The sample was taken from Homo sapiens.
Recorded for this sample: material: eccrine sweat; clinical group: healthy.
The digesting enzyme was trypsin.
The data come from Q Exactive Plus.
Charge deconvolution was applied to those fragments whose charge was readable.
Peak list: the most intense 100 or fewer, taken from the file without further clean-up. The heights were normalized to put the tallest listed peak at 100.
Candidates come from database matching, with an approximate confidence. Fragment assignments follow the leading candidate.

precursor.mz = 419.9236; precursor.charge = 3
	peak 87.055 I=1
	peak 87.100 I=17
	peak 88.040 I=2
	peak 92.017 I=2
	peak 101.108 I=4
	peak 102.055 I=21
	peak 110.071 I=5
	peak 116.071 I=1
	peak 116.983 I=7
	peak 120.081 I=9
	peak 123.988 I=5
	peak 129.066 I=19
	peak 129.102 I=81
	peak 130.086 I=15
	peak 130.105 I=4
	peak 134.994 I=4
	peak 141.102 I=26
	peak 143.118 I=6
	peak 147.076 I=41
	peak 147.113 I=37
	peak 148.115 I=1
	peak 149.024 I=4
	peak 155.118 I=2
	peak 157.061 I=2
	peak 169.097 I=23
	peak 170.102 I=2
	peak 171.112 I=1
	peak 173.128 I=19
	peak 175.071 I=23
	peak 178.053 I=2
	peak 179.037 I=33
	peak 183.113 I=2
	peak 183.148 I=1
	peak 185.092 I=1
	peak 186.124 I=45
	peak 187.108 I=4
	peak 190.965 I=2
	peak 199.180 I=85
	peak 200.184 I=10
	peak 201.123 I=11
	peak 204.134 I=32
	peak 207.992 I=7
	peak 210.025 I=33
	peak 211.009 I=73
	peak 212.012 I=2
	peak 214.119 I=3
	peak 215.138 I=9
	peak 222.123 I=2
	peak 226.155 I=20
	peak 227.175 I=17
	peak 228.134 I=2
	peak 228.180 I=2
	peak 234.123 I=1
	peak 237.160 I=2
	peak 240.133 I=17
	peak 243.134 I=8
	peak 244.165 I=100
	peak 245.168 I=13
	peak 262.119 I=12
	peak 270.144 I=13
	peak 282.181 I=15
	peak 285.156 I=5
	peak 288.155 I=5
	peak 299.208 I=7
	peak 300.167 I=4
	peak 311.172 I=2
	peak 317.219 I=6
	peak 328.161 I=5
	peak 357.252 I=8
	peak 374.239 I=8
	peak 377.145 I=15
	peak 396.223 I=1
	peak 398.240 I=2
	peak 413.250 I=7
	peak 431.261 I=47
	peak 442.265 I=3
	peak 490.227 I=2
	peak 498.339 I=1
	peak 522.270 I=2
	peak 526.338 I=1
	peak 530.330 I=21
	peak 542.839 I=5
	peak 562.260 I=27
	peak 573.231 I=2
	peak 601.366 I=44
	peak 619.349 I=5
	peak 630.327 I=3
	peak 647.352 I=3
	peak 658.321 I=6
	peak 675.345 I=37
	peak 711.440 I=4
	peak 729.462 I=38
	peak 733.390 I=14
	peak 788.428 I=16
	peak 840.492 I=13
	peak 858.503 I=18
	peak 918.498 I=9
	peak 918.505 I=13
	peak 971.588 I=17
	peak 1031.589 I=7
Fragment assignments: 147.113 [y1], 244.165 [y2], 357.252 [y3], 619.349 [y5], 733.390 [y6], 918.505 [y7], 1031.589 [y8], 227.175 [b2], 129.102 [y1-H2O], 130.086 [y1-NH3], 226.155 [y2-H2O], 199.180 [a2], 377.145 [internal NFD], 413.250 [internal IK(cam)N], 490.227 [internal NFDI], 526.338 [internal IIK(cam)N], 562.260 [internal K(cam)NFD], 87.055 [immonium N], 88.040 [immonium D], 101.108 [immonium K], 120.081 [immonium F], 130.105 [y1-H2O+i], 148.115 [y1+i], 200.184 [a2+i], 228.180 [b2+i], 245.168 [y2+i]
Candidates: {"IIIK(cam)NFDIPK": "very likely"}
Chemical formula: C60H100N14O15
Calculated mass: 1256.7493 Da
Mass error: -0.2 ppm
Taxon: Homo sapiens